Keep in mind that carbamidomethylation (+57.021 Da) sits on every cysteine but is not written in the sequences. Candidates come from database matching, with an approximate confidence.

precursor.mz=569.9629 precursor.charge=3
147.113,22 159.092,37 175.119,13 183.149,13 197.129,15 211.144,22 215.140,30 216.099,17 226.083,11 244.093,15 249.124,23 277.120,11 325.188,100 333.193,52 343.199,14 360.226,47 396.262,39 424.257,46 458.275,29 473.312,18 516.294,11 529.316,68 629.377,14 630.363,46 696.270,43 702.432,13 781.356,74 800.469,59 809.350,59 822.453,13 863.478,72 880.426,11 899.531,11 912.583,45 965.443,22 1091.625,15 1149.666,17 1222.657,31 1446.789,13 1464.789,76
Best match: unidentified
Measured neutral mass: 1706.867 Da

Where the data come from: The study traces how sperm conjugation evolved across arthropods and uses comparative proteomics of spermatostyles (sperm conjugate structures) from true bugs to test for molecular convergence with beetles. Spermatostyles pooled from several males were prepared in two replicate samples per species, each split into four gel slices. Proteins were proteolysed with trypsin. Instrument: Orbitrap Fusion Lumos.